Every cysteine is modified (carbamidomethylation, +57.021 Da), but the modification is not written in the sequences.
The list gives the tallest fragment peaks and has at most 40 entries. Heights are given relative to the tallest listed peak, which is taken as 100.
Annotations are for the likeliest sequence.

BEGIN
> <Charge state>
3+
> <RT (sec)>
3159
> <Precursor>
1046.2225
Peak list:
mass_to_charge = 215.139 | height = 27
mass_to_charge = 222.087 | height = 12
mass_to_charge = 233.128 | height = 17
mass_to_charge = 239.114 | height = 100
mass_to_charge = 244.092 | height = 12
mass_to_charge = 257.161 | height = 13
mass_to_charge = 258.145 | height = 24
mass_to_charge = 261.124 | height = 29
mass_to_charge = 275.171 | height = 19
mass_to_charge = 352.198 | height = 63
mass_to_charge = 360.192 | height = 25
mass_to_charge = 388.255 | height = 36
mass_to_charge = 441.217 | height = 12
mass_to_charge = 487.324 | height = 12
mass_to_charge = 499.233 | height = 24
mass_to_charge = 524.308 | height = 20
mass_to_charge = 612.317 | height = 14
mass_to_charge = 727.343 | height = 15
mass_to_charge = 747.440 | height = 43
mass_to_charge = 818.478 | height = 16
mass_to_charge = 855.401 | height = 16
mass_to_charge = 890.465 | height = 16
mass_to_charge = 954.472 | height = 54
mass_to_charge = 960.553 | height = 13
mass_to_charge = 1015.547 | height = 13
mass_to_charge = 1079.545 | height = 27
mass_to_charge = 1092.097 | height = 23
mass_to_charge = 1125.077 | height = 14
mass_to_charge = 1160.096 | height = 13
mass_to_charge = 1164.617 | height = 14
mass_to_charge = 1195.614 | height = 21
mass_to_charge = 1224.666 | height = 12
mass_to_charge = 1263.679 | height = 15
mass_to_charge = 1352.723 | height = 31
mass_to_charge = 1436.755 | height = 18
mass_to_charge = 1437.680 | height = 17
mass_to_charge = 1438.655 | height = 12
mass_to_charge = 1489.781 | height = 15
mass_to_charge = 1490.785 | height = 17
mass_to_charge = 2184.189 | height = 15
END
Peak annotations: 275.171 is y2 +QK, 388.255 is y3 +L, 487.324 is y4 +V, 747.440 is y6 +PY, 818.478 is y7 +A, 960.553 is y9 +AA, 1224.666 is y11 +TY, 1352.723 is y13 +GA, 1489.781 is y14 +H, 1092.097 is y21++, 239.114 is b2 +TH, 352.198 is b3 +L, 499.233 is b4 +M(ox), 612.317 is b5 +L, 727.343 is b6 +D, 855.401 is b7 +Q, 954.472 is b8 +V, 1164.617 is b10 +PL, 1263.679 is b11 +V, 1160.096 is b22++, 1195.614 is b23++ +A, 257.161 is y2-H2O, 258.145 is y2-NH3, 233.128 is internal-PY-CO, 244.092 is internal-DQ, 261.124 is internal-PY, 360.192 is internal-PYV, 524.308 is internal-PLVVD, 1490.785 is y14 13C
Likeliest peptide: THLM(ox)LDQVPLVVDVAHGATYAAAPYVLQK, probability 99%
Mods: oxidation on M4 | Cleavages seen: 18 of 28 | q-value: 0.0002 | Protein match: Phosphoglucosamine mutase (glmM, B5Y9E8) | Protein positions: 167-195 | Protein's organism: Coprothermobacter proteolyticus

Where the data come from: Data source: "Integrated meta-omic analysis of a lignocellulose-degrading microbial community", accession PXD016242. A cellulose-degrading, methane-producing microbial consortium (SEM1b) enriched from a biogas reactor was grown on spruce cellulose and sampled over its life cycle at eight time points in triplicate flasks. Metaproteomics, with metatranscriptomics and metabolomics, was used to estimate absolute protein and RNA levels and protein-to-RNA ratios per population over time. Recorded for this sample: organism: SEM1b microbial consortium (Ruminiclostridium thermocellum, Coprothermobacter proteolyticus, Methanothermobacter thermautotrophicus and others); material: cells from culture; medium: spruce cellulose medium; time: 23 h. enzyme=trypsin. Tandem mass spectra were obtained on Q Exactive by means of HCD fragmentation.